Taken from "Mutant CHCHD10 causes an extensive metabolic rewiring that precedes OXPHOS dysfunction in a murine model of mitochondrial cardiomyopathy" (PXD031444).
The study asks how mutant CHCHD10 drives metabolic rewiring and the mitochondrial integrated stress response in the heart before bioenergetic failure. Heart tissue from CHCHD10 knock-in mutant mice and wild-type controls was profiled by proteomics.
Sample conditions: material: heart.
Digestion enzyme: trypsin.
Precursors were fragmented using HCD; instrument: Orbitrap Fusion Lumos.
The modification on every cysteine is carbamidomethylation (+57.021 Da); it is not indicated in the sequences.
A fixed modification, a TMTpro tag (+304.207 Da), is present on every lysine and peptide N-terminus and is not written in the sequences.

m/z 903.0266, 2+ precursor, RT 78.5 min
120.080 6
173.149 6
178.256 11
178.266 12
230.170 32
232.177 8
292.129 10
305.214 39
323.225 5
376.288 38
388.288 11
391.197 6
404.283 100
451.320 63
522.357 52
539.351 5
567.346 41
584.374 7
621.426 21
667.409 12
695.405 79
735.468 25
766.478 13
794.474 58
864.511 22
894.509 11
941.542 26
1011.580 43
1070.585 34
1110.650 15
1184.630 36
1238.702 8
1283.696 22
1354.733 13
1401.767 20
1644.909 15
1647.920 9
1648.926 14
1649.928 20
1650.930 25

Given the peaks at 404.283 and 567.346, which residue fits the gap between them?
The two peaks differ by 163.063; this matches tyrosine (Y), residue mass 163.063.

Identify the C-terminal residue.
K, that is, lysine.

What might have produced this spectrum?
VYQVFENVAK
Assignment confidence: near certain

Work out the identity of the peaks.
451.32 (y1) | 522.36 (y2) | 621.43 (y3) | 735.47 (y4) | 864.51 (y5) | 1011.58 (y6) | 1110.65 (y7) | 1238.70 (y8) | 1401.77 (y9) | 404.28 (b1) | 567.35 (b2) | 695.41 (b3) | 794.47 (b4) | 941.54 (b5) | 1070.59 (b6) | 1184.63 (b7) | 1283.70 (b8) | 1354.73 (b9) | 376.29 (a1) | 539.35 (a2) | 667.41 (a3) | 766.48 (a4) | 894.51 (precursor-NH3++) | 292.13 (internal YQ) | 391.20 (internal YQV) | 120.08 (imm F) | 305.21 (tag ion)

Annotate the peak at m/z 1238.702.
m/z 1238.702 is y8: the last 8 residues (QVFENVAK), charge 1+.

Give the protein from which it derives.
2-methoxy-6-polyprenyl-1,4-benzoquinol methylase, mitochondrial (Coq5, Q9CXI0), residues 68 to 77.

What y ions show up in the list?
y1, y2, y3, y4, y5, y6, y7, y8 and y9.